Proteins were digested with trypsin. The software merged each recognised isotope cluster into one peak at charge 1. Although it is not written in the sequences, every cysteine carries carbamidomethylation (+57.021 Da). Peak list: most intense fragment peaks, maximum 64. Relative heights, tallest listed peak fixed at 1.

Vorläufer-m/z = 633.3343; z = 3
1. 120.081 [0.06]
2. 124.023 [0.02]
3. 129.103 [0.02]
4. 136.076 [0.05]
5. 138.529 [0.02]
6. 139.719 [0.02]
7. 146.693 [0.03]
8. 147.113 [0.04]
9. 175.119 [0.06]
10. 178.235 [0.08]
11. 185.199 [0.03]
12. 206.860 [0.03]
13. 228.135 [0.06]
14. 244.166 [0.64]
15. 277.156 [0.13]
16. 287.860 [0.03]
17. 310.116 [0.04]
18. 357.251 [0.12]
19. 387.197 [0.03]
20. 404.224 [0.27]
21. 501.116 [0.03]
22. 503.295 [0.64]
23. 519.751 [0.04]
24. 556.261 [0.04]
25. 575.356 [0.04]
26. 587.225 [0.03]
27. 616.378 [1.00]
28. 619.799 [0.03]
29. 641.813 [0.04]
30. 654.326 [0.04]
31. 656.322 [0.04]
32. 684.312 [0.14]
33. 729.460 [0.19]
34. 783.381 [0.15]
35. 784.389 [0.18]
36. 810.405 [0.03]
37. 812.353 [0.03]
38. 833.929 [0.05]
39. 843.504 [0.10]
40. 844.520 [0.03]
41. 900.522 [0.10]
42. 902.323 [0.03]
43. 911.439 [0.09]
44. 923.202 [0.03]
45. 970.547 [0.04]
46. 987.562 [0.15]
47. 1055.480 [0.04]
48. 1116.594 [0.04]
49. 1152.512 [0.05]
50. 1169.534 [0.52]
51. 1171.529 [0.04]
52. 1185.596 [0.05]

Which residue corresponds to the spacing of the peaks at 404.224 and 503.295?
They sit 99.071 apart, and that matches valine (V) (residue mass 99.068).

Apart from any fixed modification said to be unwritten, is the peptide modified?
The answer is no.

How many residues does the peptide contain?
The peptide is 17 residues long.

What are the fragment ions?
imm(F) 120.081, y_1 175.119, b_2 228.135, int. DGH 310.116, y_3-NH3 387.197, y_3 404.224, y_4 503.295, y_5 616.378, b_12²⁺ 641.813, b_6 684.312, y_6 729.460, b_7 783.381, y_7 843.504, y_8 900.522, b_8 911.439, y_9 987.562, b_10 1055.480, b_11-NH3 1152.512, b_11 1169.534

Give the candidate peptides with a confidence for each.
VQDGHFVQSGNILVTQR - very high, 99%

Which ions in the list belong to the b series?
b2, b6, b7, b8, b10, b11 and b12.

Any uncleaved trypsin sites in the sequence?
It has none.

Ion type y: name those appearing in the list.
y1, y3, y4, y5, y6, y7, y8 and y9.

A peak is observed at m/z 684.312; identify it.
m/z 684.312 = b_6; the first 6 residues (VQDGHF), charge 1+.